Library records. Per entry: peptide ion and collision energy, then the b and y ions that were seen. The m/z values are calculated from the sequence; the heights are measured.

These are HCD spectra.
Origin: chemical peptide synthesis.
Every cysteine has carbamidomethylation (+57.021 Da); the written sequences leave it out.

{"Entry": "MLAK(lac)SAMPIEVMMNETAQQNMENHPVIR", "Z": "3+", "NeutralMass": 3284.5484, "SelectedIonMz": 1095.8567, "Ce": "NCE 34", "x": [175.1190,245.1318,288.2030,316.1689,387.2714,403.2010,484.3242,498.2582,516.2850,555.2797,603.3171,621.3831,674.3542,735.4260,769.3806,805.3947,864.4686,890.9234,995.5091,1021.9639,1071.4980,1109.5520,1237.6106,1241.0878,1243.6425,1306.6080,1365.6692,1385.6426,1436.7063,1537.7540,1666.7966,1780.8395,1911.8800], "y": [41,39,14,17,4,11,100,3,9,3,8,24,10,20,3,5,18,5,16,5,4,26,24,20,4,7,23,7,28,25,11,20,13], "assignment": ["y1","b2","y2","b3","y3","b7^2+","y4","y8^2+","b4","y9^2+","b5","y5","b6","y6","y13^2+","b7","y7","y15^2+","y8","y17^2+","y18^2+","y9","y10","y21^2+","b11","y22^2+","y11","y24^2+","y12","y13","y14","y15","y16"]}

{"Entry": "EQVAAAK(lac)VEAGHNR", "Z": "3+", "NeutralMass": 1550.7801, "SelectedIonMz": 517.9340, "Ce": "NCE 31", "x": [175.1190,258.1085,277.6433,289.1619,342.1646,357.1768,385.7058,391.6988,426.2208,428.2140,483.2422,491.7569,527.2755,554.2794,562.7940,563.7906,570.2882,598.3126,632.3200,647.8467,683.3220,689.3415,782.3904,982.5065,1053.5436,1069.5524,1124.5807], "y": [100,81,5,19,13,8,1,11,17,2,54,53,68,44,60,8,6,75,1,25,94,1,95,17,8,1,7], "assignment": ["y1","b2","y5^2+","y2","y6^2+","b3","b7^2+","y7^2+","y3","b4","y4","y8^2+","y9^2+","y5","y10^2+","b11^2+","b6","y11^2+","b12^2+","y12^2+","y6","b13^2+","y7","y8","y9","b10","y10"]}

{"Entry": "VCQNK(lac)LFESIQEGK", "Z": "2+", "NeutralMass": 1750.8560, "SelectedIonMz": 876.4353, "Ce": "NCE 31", "x": [147.1128,204.1343,333.1768,461.2354,469.2349,574.3195,661.3515,746.8857,774.8718,790.3941,826.9011,937.4625,1050.5466,1250.6627,1364.7056,1492.7642], "y": [81,57,32,56,3,39,75,16,6,31,11,100,89,28,10,3], "assignment": ["y1","y2","y3","y4","y8^2+","y5","y6","y12^2+","b12^2+","y7","y13^2+","y8","y9","y10","y11","y12"]}

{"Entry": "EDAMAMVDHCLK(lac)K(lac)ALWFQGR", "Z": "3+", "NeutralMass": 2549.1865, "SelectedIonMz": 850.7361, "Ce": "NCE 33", "x": [175.1190,232.1404,245.0768,316.1139,360.1990,447.1544,507.2674,518.1915,639.3537,649.2320,693.3467,806.4308,877.4679,1000.3863,1077.5840,1277.7001,1390.7842], "y": [21,17,26,39,22,4,59,4,3,2,100,66,72,4,55,22,15], "assignment": ["y1","y2","b2","b3","y3","b4","y4","b5","y9^2+","b6","y5","y6","y7","b9","y8","y9","y10"]}

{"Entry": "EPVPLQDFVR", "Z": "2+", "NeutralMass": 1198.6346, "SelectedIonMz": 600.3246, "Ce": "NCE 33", "x": [175.1190,227.1026,274.1874,326.1711,421.2558,536.2827,664.3413,777.4254], "y": [47,4,14,3,29,44,76,100], "assignment": ["y1","b2","y2","b3","y3","y4","y5","y6"]}

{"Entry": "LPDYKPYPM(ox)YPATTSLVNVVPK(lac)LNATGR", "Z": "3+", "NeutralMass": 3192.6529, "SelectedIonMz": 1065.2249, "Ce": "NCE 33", "x": [175.1190,211.1441,232.1404,326.1711,333.1881,404.2252,464.7642,489.2344,514.2984,518.2681,617.3293,631.3522,670.3882,691.3285,714.3821,726.8470,777.3708,831.4683,871.4107,877.4454,928.5211,977.4870,1027.5895,1034.5084,1121.5336,1126.6578,1240.7008,1284.5969,1339.7692,1452.6868,1452.8533,1539.8854,1640.9330], "y": [7,2,2,3,1,3,17,2,3,5,5,6,2,1,2,2,2,5,1,7,100,2,39,2,2,11,30,6,14,2,3,3,2], "assignment": ["y1","b2","y2","b3","y3","y4","y8^2+","b4","y9^2+","y5","b5","y6","y12^2+","b11^2+","b6","b12^2+","b13^2+","y7","b15^2+","b7","y8","b17^2+","y9","b18^2+","b9","y10","y11","b10","y12","b12","y13","y14","y15"]}

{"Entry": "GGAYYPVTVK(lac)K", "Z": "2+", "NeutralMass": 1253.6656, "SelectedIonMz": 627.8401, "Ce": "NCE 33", "x": [115.0502,147.1128,186.0873,347.2289,349.1506,372.2367,446.2973,453.7684,512.2140,547.3450,609.2667,646.4134,743.4662,906.5295,1069.5928], "y": [2,8,17,35,22,14,9,3,2,22,1,8,100,27,4], "assignment": ["b2","y1","b3","y2","b4","y6^2+","y3","y7^2+","b5","y4","b6","y5","y6","y7","y8"]}

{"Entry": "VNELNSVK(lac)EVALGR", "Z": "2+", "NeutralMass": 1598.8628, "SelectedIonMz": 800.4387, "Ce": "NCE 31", "x": [175.1190,214.1186,232.1404,343.1612,345.2245,416.2616,422.7480,456.2453,515.3300,515.7982,543.2773,570.2882,644.3726,657.3203,750.9045,844.4887,943.5571,956.5048,1030.5891,1144.6321,1184.6157,1257.7162,1368.7369,1386.7587,1425.7584,1500.8016], "y": [21,87,40,100,30,48,6,13,24,1,2,3,49,5,2,81,29,1,52,97,2,33,2,7,1,1], "assignment": ["y1","b2","y2","b3","y3","y4","y7^2+","b4","y5","y9^2+","b9^2+","b5","y6","b6","y13^2+","y7","y8","b8","y9","y10","b10","y11","b12","y12","b13","y13"]}

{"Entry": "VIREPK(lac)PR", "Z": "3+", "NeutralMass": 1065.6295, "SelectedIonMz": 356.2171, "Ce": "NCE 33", "x": [136.5895,175.1190,213.1598,272.1717,285.1739,298.1818,369.2609,427.7458,472.2878,484.2878,498.3035,569.3406,595.3562,698.3832], "y": [5,34,3,51,6,5,9,52,5,100,8,46,1,16], "assignment": ["y2^2+","y1","b2","y2","y4^2+","b5^2+","b3","y6^2+","y3","y7^2+","b4","y4","b5","y5"]}

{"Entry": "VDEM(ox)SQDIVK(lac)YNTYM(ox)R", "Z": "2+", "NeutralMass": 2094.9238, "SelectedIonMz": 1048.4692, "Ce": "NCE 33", "x": [175.1190,215.1026,322.1544,344.1452,485.2177,491.1806,586.2654,700.3083,706.2712,821.2982,863.3716,934.3823,1063.4877,1162.5562,1275.6401,1390.6671,1518.7257,1605.7577], "y": [34,41,12,49,10,33,16,50,10,32,81,14,100,77,34,27,18,17], "assignment": ["y1","b2","y2","b3","y3","b4","y4","y5","b6","b7","y6","b8","y7","y8","y9","y10","y11","y12"]}

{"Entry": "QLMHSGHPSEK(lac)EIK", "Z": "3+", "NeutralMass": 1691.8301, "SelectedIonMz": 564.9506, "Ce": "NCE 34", "x": [147.1128,242.1499,260.1969,389.2395,451.7451,520.2745,552.7482,589.3555,592.3013,597.2814,660.8307,717.3275,718.3981,726.3510,782.8931,791.3617,805.4302,902.4829,1096.5634,1104.4891,1183.5953], "y": [75,13,43,5,82,7,7,18,17,3,26,6,21,22,6,6,48,100,6,6,14], "assignment": ["y1","b2","y2","y3","y7^2+","y8^2+","b10^2+","y4","y10^2+","b5","y11^2+","b12^2+","y5","y12^2+","y13^2+","b7","y6","y7","y9","b10","y10"]}

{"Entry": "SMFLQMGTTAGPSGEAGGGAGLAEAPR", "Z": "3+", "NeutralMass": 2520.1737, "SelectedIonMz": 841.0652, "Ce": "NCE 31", "x": [175.1190,219.0798,272.1717,343.2088,366.1482,392.7192,478.2514,479.2323,543.2885,578.2913,607.2908,650.3180,656.3726,698.8444,713.3940,727.3552,738.3314,784.4312,813.3975,841.4526,892.4321,896.4005,898.4741,955.4955,997.4482,1026.5327,1155.5753,1366.6130,1396.6815,1453.7030], "y": [13,4,20,2,8,2,2,3,13,3,5,2,8,2,11,4,1,2,2,100,4,3,4,15,3,8,1,2,1,3], "assignment": ["y1","b2","y2","y3","b3","y8^2+","y11^2+","b4","y5","y13^2+","b5","y15^2+","y6","y16^2+","y7","y17^2+","b6","y8","y19^2+","y9","y21^2+","b8","y10","y11","b9","y12","y13","b14","y16","y17"]}

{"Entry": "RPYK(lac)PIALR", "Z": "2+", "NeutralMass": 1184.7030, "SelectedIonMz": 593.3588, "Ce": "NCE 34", "x": [175.1190,254.1611,288.2030,309.1739,357.7003,359.2401,414.2423,449.7609,515.3082,569.3770,617.3406,714.3933,769.4930,827.4774,898.5145,932.5564,1011.5986,1029.6091], "y": [100,4,10,10,11,6,4,5,19,17,21,4,11,14,31,12,30,78], "assignment": ["y1","b2","y2","b4^2+","b5^2+","y3","b6^2+","b7^2+","y8^2+","y5","b4","b5","y6","b6","b7","y7","b8","y8"]}